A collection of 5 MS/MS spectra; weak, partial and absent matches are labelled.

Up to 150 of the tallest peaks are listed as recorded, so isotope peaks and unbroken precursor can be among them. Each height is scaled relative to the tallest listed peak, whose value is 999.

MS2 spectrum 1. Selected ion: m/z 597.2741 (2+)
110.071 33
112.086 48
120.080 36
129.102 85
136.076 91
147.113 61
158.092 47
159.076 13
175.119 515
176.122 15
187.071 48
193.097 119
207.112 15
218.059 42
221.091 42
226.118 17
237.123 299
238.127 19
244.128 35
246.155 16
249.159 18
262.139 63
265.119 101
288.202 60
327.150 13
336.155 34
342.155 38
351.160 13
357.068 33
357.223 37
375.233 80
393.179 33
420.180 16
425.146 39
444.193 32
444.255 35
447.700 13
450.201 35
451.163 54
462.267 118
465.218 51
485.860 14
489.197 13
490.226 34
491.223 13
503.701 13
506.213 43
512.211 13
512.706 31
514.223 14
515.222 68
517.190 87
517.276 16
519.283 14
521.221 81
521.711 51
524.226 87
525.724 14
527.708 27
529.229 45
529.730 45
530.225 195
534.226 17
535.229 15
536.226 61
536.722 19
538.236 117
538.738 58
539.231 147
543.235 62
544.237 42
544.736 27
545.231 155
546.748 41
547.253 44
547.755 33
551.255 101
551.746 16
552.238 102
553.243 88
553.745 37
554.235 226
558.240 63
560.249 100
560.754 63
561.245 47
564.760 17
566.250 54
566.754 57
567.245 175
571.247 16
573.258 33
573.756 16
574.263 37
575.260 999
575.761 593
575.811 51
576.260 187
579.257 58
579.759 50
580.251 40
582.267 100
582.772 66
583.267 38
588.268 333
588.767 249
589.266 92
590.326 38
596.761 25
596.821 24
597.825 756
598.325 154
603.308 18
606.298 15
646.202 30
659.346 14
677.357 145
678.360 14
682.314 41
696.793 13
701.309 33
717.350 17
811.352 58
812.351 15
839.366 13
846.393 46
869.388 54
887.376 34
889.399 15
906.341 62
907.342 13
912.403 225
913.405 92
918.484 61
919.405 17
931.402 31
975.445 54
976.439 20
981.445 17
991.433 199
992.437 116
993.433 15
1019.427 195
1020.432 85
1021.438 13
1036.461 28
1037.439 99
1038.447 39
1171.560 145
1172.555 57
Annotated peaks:
* 112.086 = imm. R-17
* 136.076 = imm. Y
* 158.092 = y(1)-17
* 175.119 = y(1)
* 176.122 = y(1) M+1
* 237.123 = a(2)
* 238.127 = a(2) M+1
* 265.119 = b(2)
* 288.202 = y(2)
* 357.223 = y(3)-18
* 375.233 = y(3)
* 444.255 = y(4)-18
* 462.267 = y(4)
* 465.218 = y(8)^2+
* 489.197 = a(4)
* 517.190 = b(4)
* 538.236 = y(9)-17^2+
* 538.738 = y(9)-17^2+ M+1
* 546.748 = y(9)^2+
* 547.253 = y(9)^2+ M+1
* 547.755 = y(9)^2+ M+2
* 588.268 = parent-18^2+
* 588.767 = parent-18^2+ M+1
* 589.266 = parent-18^2+ M+2
* 590.326 = y(5)
* 659.346 = y(6)-18
* 677.357 = y(6)
* 678.360 = y(6) M+1
* 811.352 = y(7)-17
* 812.351 = y(7)-17 M+1
* 906.341 = b(8)
* 907.342 = b(8) M+1
* 912.403 = y(8)-17
* 913.405 = y(8)-17 M+1
* 991.433 = a(9)
* 992.437 = a(9) M+1
* 993.433 = a(9) M+2
* 1019.427 = b(9)
* 1020.432 = b(9) M+1
* 1021.438 = b(9) M+2
Top candidate: TYTESQSSLR plus a sodium ion in place of a proton (+21.982 Da), site not determined
Probability: 0.90
Competing matches: none in contention
Protein match: PDZ and LIM domain protein 2 (PDLIM2, Q96JY6)
Residues: 110-119

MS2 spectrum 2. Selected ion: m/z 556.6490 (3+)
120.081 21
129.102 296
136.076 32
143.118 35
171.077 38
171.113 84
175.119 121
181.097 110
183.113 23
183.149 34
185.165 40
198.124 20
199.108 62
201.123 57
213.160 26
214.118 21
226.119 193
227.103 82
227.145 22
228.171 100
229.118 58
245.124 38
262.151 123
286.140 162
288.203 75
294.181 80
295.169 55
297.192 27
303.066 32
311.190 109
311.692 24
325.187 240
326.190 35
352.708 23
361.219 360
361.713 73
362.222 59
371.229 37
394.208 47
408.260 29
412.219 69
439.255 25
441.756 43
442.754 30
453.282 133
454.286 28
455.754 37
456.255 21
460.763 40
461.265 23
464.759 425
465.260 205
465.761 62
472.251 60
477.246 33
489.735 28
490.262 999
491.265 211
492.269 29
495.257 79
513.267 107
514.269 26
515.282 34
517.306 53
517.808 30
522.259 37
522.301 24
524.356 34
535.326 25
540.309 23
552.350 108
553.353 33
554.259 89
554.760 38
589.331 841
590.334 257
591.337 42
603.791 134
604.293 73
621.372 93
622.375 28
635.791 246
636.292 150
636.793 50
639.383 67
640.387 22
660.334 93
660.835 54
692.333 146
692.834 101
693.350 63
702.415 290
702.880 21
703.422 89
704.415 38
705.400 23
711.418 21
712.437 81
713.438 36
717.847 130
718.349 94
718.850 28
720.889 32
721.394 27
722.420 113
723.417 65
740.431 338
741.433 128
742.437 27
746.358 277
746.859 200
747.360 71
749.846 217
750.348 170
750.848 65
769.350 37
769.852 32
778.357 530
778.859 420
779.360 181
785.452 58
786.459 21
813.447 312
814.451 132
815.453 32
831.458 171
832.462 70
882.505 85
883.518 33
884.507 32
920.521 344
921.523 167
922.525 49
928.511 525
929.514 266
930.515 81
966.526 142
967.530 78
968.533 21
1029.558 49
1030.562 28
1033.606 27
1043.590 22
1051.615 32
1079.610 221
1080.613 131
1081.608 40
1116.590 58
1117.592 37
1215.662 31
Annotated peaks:
* 171.113 = int(TP-28)
* 175.119 = y(1)
* 181.097 = int(TP-18)
* 185.165 = int(LV-28)
* 198.124 = int(PQ-28)
* 199.108 = int(TP)
* 201.123 = int(VE-28)
* 213.160 = int(LV)
* 226.119 = int(PQ)
* 227.103 = int(PT(+27.99))
* 227.145 = b(4)^2+
* 228.171 = b(2)
* 229.118 = int(VE)
* 245.124 = y(2)-17
* 262.151 = y(2)
* 286.140 = int(STP)
* 295.169 = y(5)^2+
* 311.190 = b(6)-18^2+
* 311.692 = b(6)-18^2+ M+1
* 325.187 = int(VPQ)
* 326.190 = int(VPQ) M+1
* 361.219 = y(3)
* 361.713 = b(7)-18^2+
* 362.222 = y(3) M+1
* 412.219 = int(PQVS)
* 439.255 = int(PT(+27.99)LV)
* 453.282 = b(4)
* 454.286 = b(4) M+1
* 455.754 = y(8)-18^2+
* 456.255 = y(8)-18^2+ M+1
* 464.759 = y(8)^2+
* 465.260 = y(8)^2+ M+1
* 465.761 = y(8)^2+ M+2
* 472.251 = y(4)-18
* 490.262 = y(4)
* 491.265 = y(4) M+1
* 492.269 = y(4) M+2
* 513.267 = int(PQVST)
* 514.269 = int(PQVST) M+1
* 515.282 = y(9)^2+
* 524.356 = a(5)
* 535.326 = b(5)-17
* 540.309 = b(10)^2+
* 552.350 = b(5)
* 553.353 = b(5) M+1
* 589.331 = y(5)
* 590.334 = y(5) M+1
* 591.337 = y(5) M+2
* 621.372 = b(6)-18
* 622.375 = b(6)-18 M+1
* 639.383 = b(6)
* 640.387 = b(6) M+1
* 702.415 = y(6)
* 703.422 = y(6) M+1
* 712.437 = a(7)
* 713.438 = a(7) M+1
* 720.889 = y(13)^2+
* 721.394 = y(13)^2+ M+1
* 722.420 = b(7)-18
* 740.431 = b(7)
* 741.433 = b(7) M+1
* 742.437 = b(7) M+2
* 813.447 = y(7)-18
* 814.451 = y(7)-18 M+1
* 815.453 = y(7)-18 M+2
* 831.458 = y(7)
* 832.462 = y(7) M+1
* 928.511 = y(8)
* 929.514 = y(8) M+1
* 930.515 = y(8) M+2
* 966.526 = b(9)
* 967.530 = b(9) M+1
* 968.533 = b(9) M+2
* 1029.558 = y(9)
* 1030.562 = y(9) M+1
* 1051.615 = a(10)
* 1079.610 = b(10)
* 1080.613 = b(10) M+1
* 1081.608 = b(10) M+2
* 1116.590 = y(10)
* 1117.592 = y(10) M+1
* 1215.662 = y(11)
Top candidate: KVPQVSTPT(+27.99)LVEVSR
Probability: 0.90
Competing matches: none in contention
Matched intensity: 62%
Bond coverage: 12 of 14
Order not fixed by the main ion series: K1-V2, P3-Q4

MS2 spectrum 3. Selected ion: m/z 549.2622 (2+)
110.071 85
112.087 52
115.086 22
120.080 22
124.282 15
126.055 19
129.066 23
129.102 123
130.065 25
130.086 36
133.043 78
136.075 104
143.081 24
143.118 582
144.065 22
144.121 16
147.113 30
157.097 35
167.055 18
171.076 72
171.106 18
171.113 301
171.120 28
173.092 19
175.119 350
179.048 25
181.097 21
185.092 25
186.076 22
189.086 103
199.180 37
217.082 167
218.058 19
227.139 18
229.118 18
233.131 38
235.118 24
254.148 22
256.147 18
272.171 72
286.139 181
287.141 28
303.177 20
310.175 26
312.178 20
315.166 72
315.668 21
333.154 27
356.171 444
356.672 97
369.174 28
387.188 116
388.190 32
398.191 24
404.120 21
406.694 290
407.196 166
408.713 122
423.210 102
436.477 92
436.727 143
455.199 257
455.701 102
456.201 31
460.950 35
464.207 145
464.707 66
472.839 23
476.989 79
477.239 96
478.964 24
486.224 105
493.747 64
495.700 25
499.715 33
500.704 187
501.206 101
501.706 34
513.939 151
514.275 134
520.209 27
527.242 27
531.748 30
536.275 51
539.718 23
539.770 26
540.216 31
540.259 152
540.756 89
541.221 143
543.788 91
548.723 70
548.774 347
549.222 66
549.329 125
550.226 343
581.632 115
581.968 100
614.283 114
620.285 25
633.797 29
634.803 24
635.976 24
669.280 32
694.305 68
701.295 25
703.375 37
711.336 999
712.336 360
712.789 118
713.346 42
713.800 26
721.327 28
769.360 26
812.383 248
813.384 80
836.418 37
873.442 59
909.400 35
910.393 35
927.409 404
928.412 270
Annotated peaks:
* 110.071 = imm. H
* 112.087 = imm. R-17
* 143.118 = a(2)
* 144.121 = a(2) M+1
* 171.113 = b(2)
* 175.119 = y(1)
* 189.086 = int(DT-28)
* 217.082 = int(DT)
* 229.118 = int(ID)
* 286.139 = b(3)
* 287.141 = b(3) M+1
* 312.178 = y(2)
* 356.171 = y(5)^2+
* 356.672 = y(5)^2+ M+1
* 369.174 = b(4)-18
* 387.188 = b(4)
* 388.190 = b(4) M+1
* 406.694 = y(6)^2+
* 407.196 = y(6)^2+ M+1
* 455.199 = y(7)-18^2+
* 455.701 = y(7)-18^2+ M+1
* 456.201 = y(7)-18^2+ M+2
* 464.207 = y(7)^2+
* 464.707 = y(7)^2+ M+1
* 486.224 = y(3)
* 540.259 = parent-18^2+
* 540.756 = parent-18^2+ M+1
* 614.283 = y(4)
* 694.305 = y(5)-17
* 711.336 = y(5)
* 712.336 = y(5) M+1
* 713.346 = y(5) M+2
* 812.383 = y(6)
* 813.384 = y(6) M+1
* 909.400 = y(7)-18
* 927.409 = y(7)
* 928.412 = y(7) M+1
Top candidate: GIDTPQC(+71.04)HR
Probability: 0.90
Competing matches: none in contention
Matched intensity: 58%
Bond coverage: 7 of 8
Protein match: Laminin subunit beta-2 (LAMB2, P55268)
Residues: 1149-1157
Order not fixed by the main ion series: G1-I2

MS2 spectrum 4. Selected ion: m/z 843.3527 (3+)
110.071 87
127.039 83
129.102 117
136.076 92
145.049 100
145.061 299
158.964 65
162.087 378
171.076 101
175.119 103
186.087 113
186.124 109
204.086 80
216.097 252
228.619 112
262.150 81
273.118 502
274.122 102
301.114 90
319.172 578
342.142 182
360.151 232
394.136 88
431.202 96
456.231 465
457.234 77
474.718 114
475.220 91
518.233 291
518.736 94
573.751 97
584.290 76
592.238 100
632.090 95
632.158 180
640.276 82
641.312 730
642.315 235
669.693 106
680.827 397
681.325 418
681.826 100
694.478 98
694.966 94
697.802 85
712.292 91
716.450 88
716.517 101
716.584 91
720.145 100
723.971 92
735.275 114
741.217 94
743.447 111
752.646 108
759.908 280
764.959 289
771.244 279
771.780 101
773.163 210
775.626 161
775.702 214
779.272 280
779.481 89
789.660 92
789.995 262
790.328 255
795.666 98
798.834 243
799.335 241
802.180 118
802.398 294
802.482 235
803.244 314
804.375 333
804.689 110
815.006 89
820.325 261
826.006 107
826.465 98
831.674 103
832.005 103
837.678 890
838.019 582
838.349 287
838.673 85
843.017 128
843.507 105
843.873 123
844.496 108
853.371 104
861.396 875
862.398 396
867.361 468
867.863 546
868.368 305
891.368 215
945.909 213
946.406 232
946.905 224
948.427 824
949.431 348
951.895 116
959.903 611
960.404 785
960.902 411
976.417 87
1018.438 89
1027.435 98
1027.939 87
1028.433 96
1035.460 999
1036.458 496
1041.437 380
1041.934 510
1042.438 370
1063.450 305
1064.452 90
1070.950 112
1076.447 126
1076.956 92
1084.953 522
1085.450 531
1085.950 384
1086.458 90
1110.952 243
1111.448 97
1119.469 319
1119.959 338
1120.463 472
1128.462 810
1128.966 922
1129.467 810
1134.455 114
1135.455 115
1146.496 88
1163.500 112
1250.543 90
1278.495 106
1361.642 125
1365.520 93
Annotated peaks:
* 110.071 = imm. H
* 136.076 = imm. Y
* 145.061 = b(2)
* 175.119 = y(1)
* 186.087 = int(GQ)
* 216.097 = int(QS)
* 228.619 = y(4)^2+
* 262.150 = y(2)
* 273.118 = b(3)
* 274.122 = b(3) M+1
* 319.172 = y(3)
* 342.142 = b(4)-18
* 360.151 = b(4)
* 431.202 = y(8)^2+
* 456.231 = y(4)
* 457.234 = y(4) M+1
* 474.718 = y(9)^2+
* 475.220 = y(9)^2+ M+1
* 518.233 = y(10)^2+
* 518.736 = y(10)^2+ M+1
* 573.751 = y(11)-17^2+
* 584.290 = y(5)
* 592.238 = b(6)-18
* 641.312 = y(6)
* 642.315 = y(6) M+1
* 697.802 = y(14)^2+
* 752.646 = y(22)^3+
* 798.834 = y(16)^2+
* 799.335 = y(16)^2+ M+1
* 804.375 = y(7)
* 837.678 = parent-17^3+
* 838.019 = parent-17^3+ M+1
* 838.349 = parent-17^3+ M+2
* 861.396 = y(8)
* 862.398 = y(8) M+1
* 867.361 = y(17)^2+
* 867.863 = y(17)^2+ M+1
* 868.368 = y(17)^2+ M+2
* 948.427 = y(9)
* 949.431 = y(9) M+1
* 959.903 = y(19)^2+
* 960.404 = y(19)^2+ M+1
* 960.902 = y(19)^2+ M+2
* 1018.438 = y(10)-17
* 1035.460 = y(10)
* 1036.458 = y(10) M+1
* 1041.437 = y(20)^2+
* 1041.934 = y(20)^2+ M+1
* 1042.438 = y(20)^2+ M+2
* 1076.447 = y(21)-17^2+
* 1076.956 = y(21)-17^2+ M+1
* 1084.953 = y(21)^2+
* 1085.450 = y(21)^2+ M+1
* 1085.950 = y(21)^2+ M+2
* 1086.458 = y(21)^2+ M+3
* 1119.469 = y(22)-18^2+
* 1128.462 = y(22)^2+
* 1128.966 = y(22)^2+ M+1
* 1129.467 = y(22)^2+ M+2
* 1146.496 = y(11)-17
* 1250.543 = y(12)
* 1278.495 = b(13)
* 1365.520 = b(14)
Top candidate: SGQSSYGQHS(+27.99)SGSSQSSGYGQHGSR
Probability: 0.40
Competing matches: SGQSSYGQHSS(+27.99)GSSQSSGYGQHGSR, probability 0.40; SGQSSYGQHSSGS(+27.99)SQSSGYGQHGSR, probability 0.05
Positional isomers that this scan does not fully resolve.
Protein match: Filaggrin-2 (FLG2, Q5D862)

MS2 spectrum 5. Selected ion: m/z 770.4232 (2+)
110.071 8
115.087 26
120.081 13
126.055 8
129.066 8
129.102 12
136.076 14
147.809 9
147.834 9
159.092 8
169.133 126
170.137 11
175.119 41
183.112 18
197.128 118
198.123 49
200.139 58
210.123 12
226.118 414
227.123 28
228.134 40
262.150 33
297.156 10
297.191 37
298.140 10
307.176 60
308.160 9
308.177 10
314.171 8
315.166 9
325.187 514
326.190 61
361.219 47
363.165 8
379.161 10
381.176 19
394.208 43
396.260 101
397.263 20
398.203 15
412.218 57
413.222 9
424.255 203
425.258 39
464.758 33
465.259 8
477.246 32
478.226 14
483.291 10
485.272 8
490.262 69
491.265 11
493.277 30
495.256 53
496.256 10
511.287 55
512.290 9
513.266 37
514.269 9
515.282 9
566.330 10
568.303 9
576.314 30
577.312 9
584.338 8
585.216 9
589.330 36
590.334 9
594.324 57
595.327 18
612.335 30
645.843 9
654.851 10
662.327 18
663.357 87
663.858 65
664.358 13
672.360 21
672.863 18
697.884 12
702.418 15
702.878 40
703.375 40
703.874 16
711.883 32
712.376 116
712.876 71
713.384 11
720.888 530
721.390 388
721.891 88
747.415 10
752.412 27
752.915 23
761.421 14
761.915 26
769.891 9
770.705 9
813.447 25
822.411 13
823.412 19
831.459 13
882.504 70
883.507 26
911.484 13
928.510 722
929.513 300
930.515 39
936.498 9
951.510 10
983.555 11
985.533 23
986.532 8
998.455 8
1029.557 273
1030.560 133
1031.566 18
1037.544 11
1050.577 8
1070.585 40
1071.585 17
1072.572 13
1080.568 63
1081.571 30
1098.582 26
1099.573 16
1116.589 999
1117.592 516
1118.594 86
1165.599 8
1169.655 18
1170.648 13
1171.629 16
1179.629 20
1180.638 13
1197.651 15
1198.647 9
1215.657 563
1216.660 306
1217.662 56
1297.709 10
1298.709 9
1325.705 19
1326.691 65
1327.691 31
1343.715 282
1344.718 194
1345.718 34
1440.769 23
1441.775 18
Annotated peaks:
* 169.133 = a(2)
* 170.137 = a(2) M+1
* 175.119 = y(1)
* 197.128 = b(2)
* 198.123 = int(PQ-28)
* 200.139 = int(QV-28)
* 226.118 = int(PQ)
* 227.123 = int(PQ) M+1
* 228.134 = int(QV)
* 262.150 = y(2)
* 297.156 = int(QVS-18)
* 297.191 = a(3)
* 307.176 = b(3)-18
* 308.160 = b(3)-17
* 308.177 = b(3)-18 M+1
* 315.166 = int(QVS)
* 325.187 = b(3)
* 326.190 = b(3) M+1
* 361.219 = y(3)
* 396.260 = a(4)
* 397.263 = a(4) M+1
* 412.218 = int(PQVS)
* 413.222 = int(PQVS) M+1
* 424.255 = b(4)
* 425.258 = b(4) M+1
* 464.758 = y(8)^2+
* 465.259 = y(8)^2+ M+1
* 483.291 = a(5)
* 490.262 = y(4)
* 491.265 = y(4) M+1
* 493.277 = b(5)-18
* 511.287 = b(5)
* 512.290 = b(5) M+1
* 513.266 = int(PQVST)
* 514.269 = int(PQVST) M+1
* 515.282 = y(9)^2+
* 584.338 = a(6)
* 589.330 = y(5)
* 590.334 = y(5) M+1
* 594.324 = b(6)-18
* 595.327 = b(6)-18 M+1
* 612.335 = b(6)
* 663.357 = y(12)-18^2+
* 663.858 = y(12)-18^2+ M+1
* 664.358 = y(12)-18^2+ M+2
* 672.360 = y(12)^2+
* 672.863 = y(12)^2+ M+1
* 702.418 = y(6)
* 711.883 = y(13)-18^2+
* 712.376 = y(13)-17^2+
* 712.876 = y(13)-17^2+ M+1
* 713.384 = y(13)-17^2+ M+2
* 720.888 = y(13)^2+
* 721.390 = y(13)^2+ M+1
* 721.891 = y(13)^2+ M+2
* 761.421 = parent-18^2+
* 761.915 = parent-17^2+
* 813.447 = y(7)-18
* 831.459 = y(7)
* 911.484 = y(8)-17
* 928.510 = y(8)
* 929.513 = y(8) M+1
* 930.515 = y(8) M+2
* 951.510 = b(9)
* 1029.557 = y(9)
* 1030.560 = y(9) M+1
* 1031.566 = y(9) M+2
* 1050.577 = b(10)
* 1098.582 = y(10)-18
* 1116.589 = y(10)
* 1117.592 = y(10) M+1
* 1118.594 = y(10) M+2
* 1179.629 = b(11)
* 1180.638 = b(11) M+1
* 1197.651 = y(11)-18
* 1198.647 = y(11)-18 M+1
* 1215.657 = y(11)
* 1216.660 = y(11) M+1
* 1217.662 = y(11) M+2
* 1325.705 = y(12)-18
* 1326.691 = y(12)-17
* 1327.691 = y(12)-17 M+1
* 1343.715 = y(12)
* 1344.718 = y(12) M+1
* 1345.718 = y(12) M+2
* 1440.769 = y(13)
* 1441.775 = y(13) M+1
Top candidate: VPQVSTPT(+27.99)LVEVSR
Probability: 0.90
Competing matches: none in contention
Matched intensity: 89%
Bond coverage: 13 of 13
Order not fixed by the main ion series: none

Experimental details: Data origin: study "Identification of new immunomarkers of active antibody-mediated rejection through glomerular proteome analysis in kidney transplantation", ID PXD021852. The sample was taken from Homo sapiens. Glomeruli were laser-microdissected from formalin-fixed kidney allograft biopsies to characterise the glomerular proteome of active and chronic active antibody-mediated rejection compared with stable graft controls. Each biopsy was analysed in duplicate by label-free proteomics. The protease used was trypsin. Instrument = Orbitrap Fusion Lumos.